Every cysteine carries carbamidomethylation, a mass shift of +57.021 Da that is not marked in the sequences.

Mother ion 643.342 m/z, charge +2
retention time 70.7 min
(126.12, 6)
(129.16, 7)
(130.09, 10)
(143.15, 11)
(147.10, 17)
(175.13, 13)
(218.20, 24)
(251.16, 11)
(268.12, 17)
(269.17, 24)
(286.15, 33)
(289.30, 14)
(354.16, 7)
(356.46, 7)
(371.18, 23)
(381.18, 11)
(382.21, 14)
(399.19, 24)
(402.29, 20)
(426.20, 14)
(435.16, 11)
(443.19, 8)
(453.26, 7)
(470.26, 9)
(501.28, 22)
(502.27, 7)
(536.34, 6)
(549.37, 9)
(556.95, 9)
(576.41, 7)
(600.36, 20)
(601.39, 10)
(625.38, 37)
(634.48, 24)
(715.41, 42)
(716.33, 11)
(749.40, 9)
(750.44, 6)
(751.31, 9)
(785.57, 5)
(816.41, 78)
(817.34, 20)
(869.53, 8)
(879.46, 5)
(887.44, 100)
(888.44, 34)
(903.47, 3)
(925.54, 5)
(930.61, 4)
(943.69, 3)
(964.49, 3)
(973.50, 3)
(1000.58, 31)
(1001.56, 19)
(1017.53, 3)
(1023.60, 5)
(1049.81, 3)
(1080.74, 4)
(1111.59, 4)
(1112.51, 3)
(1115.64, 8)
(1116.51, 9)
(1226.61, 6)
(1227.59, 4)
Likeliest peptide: [Acetyl]-QDIATDVVLNR
Reliability: tentative
Competing matches: n/a
Neutral mass: 1284.669 Da
Marked peaks: y(1) +R at 175.13, y(2) +N at 289.30, y(3) +L at 402.29, y(4) +V at 501.28, y(5) +V at 600.36, y(6) +D at 715.41, y(7) +T at 816.41, y(8) +A at 887.44, y(9) +I at 1000.58, y(10) +D at 1115.64, b(2) +[Acetyl]-QD at 286.15, b(3) +I at 399.19, b(4) +A at 470.26, b(10) at 1111.59, y(8)-H2O at 869.53, y(10)-H2O 2+ at 549.37, b(2)-H2O at 268.12, b(2)-NH3 at 269.17, b(3)-H2O at 381.18, b(3)-NH3 at 382.21, b(4)-NH3 at 453.26, a(1) at 143.15, a(3) at 371.18, p-H2O 2+ at 634.48, y(4) isotope at 502.27, y(5) isotope at 601.39, y(6) isotope at 716.33, y(7) isotope at 817.34, y(8) isotope at 888.44, y(9) isotope at 1001.56, b(10) isotope at 1112.51

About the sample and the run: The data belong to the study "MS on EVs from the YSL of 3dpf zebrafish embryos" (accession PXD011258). Source species: Danio rerio. Experimental condition: material: extracellular vesicles. Digestion protease: trypsin. Spectra from LTQ Orbitrap, fragmentation method HCD. Fragment tolerance: 0.5 m/z.